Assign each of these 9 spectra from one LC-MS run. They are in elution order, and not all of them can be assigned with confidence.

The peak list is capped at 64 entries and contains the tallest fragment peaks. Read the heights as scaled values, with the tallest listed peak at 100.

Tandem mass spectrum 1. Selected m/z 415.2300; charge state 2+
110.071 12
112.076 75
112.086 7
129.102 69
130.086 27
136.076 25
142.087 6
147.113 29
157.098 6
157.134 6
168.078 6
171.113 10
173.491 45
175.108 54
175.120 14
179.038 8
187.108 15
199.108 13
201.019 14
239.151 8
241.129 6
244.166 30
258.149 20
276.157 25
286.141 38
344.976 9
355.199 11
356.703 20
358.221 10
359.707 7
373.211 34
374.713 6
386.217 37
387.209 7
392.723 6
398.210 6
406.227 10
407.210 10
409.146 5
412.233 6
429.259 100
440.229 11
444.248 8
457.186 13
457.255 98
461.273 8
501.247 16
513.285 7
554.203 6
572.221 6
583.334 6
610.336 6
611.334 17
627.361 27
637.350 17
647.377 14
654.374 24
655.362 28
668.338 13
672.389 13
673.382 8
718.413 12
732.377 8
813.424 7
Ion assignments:
147.113 y1 +K
276.157 y2 +T(+27.99)
373.211 y3 +P
444.248 y4 +A
386.217 b3 +RTQ
457.255 b4 +A
129.102 y1-H2O
130.086 y1-NH3
258.149 y2-H2O
355.199 y3-H2O
241.129 b2-NH3
440.229 b4-NH3
358.221 a3
429.259 a4
406.227 prec-H2O++
Top candidate: RTQAPT(+27.99)K
Estimated confidence: 90%

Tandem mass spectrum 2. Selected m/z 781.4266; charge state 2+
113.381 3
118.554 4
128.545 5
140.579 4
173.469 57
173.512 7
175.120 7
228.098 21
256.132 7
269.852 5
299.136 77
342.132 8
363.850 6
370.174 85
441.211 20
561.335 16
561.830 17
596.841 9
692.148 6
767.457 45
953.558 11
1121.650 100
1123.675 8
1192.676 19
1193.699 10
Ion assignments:
175.120 y1 +R
767.457 y7
953.558 y9 +SV
1121.650 y11 +PA
1192.676 y12 +A
596.841 y12++
228.098 b2 +(+27.99)-AQ
299.136 b3 +A
370.174 b4 +A
441.211 b5 +A
256.132 PAS internal
Top candidate: (+27.99)-AQAAAPASVPAQAPKR
Estimated confidence: 40%

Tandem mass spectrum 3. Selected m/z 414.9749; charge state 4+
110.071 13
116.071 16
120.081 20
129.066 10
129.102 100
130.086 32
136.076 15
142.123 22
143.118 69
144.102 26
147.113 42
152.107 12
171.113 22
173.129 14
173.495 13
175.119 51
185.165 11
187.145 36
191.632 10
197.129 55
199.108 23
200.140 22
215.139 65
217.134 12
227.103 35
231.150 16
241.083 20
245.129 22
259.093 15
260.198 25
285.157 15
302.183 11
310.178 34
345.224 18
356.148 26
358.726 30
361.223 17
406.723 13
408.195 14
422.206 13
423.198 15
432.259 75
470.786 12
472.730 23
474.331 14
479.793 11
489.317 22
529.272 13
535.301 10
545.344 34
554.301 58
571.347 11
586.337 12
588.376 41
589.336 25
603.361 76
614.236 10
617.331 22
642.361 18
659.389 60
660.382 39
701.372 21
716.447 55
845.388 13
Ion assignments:
175.119 y1 +R
361.223 y2 +K(+58.01)
489.317 y3 +K
603.361 y4 +N
302.183 y4++
716.447 y5 +L
358.726 y5++
479.793 y7++ +EI
215.139 b2 +LT
586.337 y4-NH3
470.786 y7-H2O++
535.301 y8-H2O++
197.129 b2-H2O
187.145 a2
356.148 PEE internal
614.236 PEEEE internal
Top candidate: LTPEEEEILNKK(+58.01)R
Estimated confidence: 70%

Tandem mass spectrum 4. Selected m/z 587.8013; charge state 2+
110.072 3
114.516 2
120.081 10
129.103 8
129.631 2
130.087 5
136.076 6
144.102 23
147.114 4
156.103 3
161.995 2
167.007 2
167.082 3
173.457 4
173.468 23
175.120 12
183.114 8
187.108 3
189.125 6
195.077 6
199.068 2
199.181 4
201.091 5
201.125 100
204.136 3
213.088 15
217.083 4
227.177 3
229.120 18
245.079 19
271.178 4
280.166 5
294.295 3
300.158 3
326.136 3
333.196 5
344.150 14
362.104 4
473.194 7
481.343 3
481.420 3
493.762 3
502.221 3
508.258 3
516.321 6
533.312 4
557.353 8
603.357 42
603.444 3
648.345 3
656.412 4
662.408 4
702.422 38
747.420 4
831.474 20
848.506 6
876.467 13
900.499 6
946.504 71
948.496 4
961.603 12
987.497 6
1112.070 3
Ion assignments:
175.120 y1 +R
516.321 y4 +S(+27.99)LL
603.357 y5 +S
702.422 y6 +V
831.474 y7 +E
946.504 y8 +D
229.120 b2 +DI
344.150 b3 +D
473.194 b4 +E
271.178 y2-NH3
326.136 b3-H2O
201.125 a2
Top candidate: DIDEVSS(+27.99)LLR
Estimated confidence: 85%

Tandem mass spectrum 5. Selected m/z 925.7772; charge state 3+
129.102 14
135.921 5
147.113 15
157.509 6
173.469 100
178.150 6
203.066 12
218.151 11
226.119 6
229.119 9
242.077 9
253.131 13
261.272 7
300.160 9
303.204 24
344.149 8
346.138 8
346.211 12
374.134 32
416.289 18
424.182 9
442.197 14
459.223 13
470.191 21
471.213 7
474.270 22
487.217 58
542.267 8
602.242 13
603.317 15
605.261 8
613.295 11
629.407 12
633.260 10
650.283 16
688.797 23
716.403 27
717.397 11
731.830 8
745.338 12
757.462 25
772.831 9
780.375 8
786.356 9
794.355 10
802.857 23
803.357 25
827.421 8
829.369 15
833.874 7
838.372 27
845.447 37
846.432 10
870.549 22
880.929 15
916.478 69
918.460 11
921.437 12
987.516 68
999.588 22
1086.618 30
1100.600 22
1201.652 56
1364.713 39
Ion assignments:
147.113 y1 +K
218.151 y2 +A
346.211 y4 +GA
474.270 y6 +GA
603.317 y7 +E
716.403 y8 +I
845.447 y9 +E
916.478 y10 +A
987.516 y11 +A
1100.600 y12 +L
487.217 b4
602.242 b5 +D
688.797 b12++
745.338 b13++ +L
802.857 b14++ +D
838.372 b15++ +A
129.102 y1-H2O
827.421 y9-H2O
253.131 b2-H2O
470.191 b4-NH3
829.369 b15-H2O++
921.437 b17-H2O++
459.223 a4
203.066 DS internal
229.119 DI internal
344.149 DDI internal
803.357 b14++ M+1
Top candidate: (+27.99)-NKSEDSTKDDIDLDALAAEIEGAGAAK
Estimated confidence: 75%
Other possibilities: NKS(+27.99)EDSTKDDIDLDALAAEIEGAGAAK (10%)
These differ only in where the modification sits.

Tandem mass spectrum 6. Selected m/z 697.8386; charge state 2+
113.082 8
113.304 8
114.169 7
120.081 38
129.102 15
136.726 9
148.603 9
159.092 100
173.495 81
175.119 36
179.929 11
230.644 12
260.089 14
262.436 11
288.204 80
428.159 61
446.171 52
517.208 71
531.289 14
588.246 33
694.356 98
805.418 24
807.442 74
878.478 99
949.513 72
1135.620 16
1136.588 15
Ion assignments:
175.119 y1 +R
288.204 y2 +I
531.289 y4 +QD
694.356 y5 +Y
807.442 y6 +I
878.478 y7 +A
949.513 y8 +A
260.089 b3 +(+27.99)-SGS
446.171 b4 +W
517.208 b5 +A
588.246 b6 +A
428.159 b4-H2O
159.092 immonium W
Top candidate: (+27.99)-SGSWAAIYQDIR
Estimated confidence: 85%

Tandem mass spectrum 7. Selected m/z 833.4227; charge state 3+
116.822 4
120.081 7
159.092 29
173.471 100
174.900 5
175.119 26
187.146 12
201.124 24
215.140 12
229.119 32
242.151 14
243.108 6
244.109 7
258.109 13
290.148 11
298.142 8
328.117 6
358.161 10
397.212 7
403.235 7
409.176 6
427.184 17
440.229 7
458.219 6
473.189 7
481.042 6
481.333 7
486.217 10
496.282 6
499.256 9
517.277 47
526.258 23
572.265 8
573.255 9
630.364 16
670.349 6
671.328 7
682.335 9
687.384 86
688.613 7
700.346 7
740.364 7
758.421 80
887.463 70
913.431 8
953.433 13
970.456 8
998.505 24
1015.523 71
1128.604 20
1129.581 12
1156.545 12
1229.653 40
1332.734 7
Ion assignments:
175.119 y1 +R
290.148 y2 +D
403.235 y3 +L
517.277 y4 +N
630.364 y5 +I
687.384 y6 +G
758.421 y7 +A
887.463 y8 +E
1015.523 y9 +Q
1128.604 y10 +L
1229.653 y11 +T
229.119 b2 +VE
358.161 b3 +E
473.189 b4 +S(+27.99)
572.265 b5 +V
671.328 b6 +V
913.431 b8 +NQ
970.456 b9 +G
1156.545 b10 +W
670.349 y6-NH3
998.505 y9-NH3
953.433 b9-NH3
201.124 a2
187.146 IT-CO internal
215.140 IT internal
242.151 LQ internal
243.108 NQ internal
244.109 GW internal
258.109 QE internal
159.092 immonium W
Top candidate: VEES(+27.99)VVNQGWITLQEAGINLDR
Estimated confidence: 75%

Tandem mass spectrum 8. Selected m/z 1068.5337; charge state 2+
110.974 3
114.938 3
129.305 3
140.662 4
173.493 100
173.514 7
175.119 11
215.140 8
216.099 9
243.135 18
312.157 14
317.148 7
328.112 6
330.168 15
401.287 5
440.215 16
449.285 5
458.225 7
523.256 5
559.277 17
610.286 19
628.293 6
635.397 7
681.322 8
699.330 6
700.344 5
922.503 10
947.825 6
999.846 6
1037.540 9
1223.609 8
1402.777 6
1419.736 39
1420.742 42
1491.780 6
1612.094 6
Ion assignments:
175.119 y1 +R
401.287 y3 +LI
635.397 y5 +SF
922.503 y8 +ESA
1037.540 y9 +D
1223.609 y10 +W
1419.736 y12 +PV
243.135 b2 +(+27.99)-TI
330.168 b3 +S
458.225 b4 +Q
559.277 b5 +T
312.157 b3-H2O
440.215 b4-H2O
628.293 b6-H2O
699.330 b7-H2O
215.140 a2
216.099 SQ internal
317.148 SQT internal
1420.742 y12 M+1
Top candidate: (+27.99)-TISQTSAPVWDESASFLIR
Estimated confidence: 85%

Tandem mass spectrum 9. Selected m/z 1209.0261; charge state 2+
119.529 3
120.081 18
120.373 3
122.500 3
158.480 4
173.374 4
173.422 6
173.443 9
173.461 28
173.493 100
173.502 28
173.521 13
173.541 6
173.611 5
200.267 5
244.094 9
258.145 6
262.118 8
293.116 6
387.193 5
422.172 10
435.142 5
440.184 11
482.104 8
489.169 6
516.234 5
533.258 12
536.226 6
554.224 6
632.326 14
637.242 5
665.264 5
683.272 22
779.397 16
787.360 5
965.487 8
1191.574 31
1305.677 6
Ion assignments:
533.258 y4
632.326 y5 +V
779.397 y6 +F
965.487 y7 +W
1191.574 y9 +PE
293.116 b2 +(+27.99)-YT
440.184 b3 +F
554.224 b4 +N
683.272 b5 +E
258.145 y2-H2O
387.193 y3-H2O
516.234 y4-NH3
422.172 b3-H2O
536.226 b4-H2O
665.264 b5-H2O
120.081 immonium F
Top candidate: (+27.99)-YTFNEDEGELPEWFVQEEK
Estimated confidence: 85%

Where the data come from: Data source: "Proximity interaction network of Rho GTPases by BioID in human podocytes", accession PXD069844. The sample originates from Homo sapiens. Sample details: material: immortalized podocytes, streptavidin pulldown; treatment: BioID bait Cdc42; genotype: wild type. Proteins were cut into peptides with trypsin. MS/MS acquired on Orbitrap Fusion.